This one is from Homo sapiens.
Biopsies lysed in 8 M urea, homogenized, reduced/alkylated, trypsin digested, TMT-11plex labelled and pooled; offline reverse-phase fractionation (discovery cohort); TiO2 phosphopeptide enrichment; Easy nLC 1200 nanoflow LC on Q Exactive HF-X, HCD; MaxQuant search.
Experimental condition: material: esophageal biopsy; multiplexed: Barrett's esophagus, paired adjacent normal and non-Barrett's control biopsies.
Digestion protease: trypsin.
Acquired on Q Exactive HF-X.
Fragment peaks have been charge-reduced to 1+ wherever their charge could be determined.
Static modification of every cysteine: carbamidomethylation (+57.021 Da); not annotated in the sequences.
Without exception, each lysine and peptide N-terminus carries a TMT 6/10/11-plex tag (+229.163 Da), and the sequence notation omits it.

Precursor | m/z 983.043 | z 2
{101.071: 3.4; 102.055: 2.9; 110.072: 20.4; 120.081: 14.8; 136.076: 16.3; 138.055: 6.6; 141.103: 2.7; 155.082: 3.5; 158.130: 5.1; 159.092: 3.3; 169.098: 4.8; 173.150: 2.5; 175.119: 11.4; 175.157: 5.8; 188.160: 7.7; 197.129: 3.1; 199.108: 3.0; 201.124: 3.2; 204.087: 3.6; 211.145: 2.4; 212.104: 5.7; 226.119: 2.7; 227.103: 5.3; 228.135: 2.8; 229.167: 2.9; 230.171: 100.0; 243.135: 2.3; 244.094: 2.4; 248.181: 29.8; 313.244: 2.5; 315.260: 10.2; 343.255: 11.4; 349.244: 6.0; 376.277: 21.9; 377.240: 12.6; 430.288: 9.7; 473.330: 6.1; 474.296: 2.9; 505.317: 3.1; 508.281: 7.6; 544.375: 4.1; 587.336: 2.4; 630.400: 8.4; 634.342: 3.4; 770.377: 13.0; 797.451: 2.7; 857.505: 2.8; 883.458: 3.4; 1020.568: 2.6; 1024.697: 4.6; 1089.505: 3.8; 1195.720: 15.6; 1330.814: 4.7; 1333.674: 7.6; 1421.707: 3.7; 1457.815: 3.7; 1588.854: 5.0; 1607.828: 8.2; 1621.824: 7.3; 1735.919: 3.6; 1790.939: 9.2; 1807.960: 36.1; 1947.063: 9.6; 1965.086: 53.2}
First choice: FMFDLFQQFRK (99%)
Calculated monoisotopic mass: 1964.0748 Da; Share of listed intensity explained: 44%; Precursor neutral mass: 1964.071 Da
Ions assigned: 230.17 -> cleaved tag, 1965.09 -> parent, 376.28 -> y1, 1195.72 -> y7, 120.08 -> imm(F), 770.38 -> b4, 377.24 -> b1, 508.28 -> b2, 349.24 -> a1, 1588.85 -> y10, 1457.82 -> y9, 101.07 -> imm(Q), 883.46 -> b5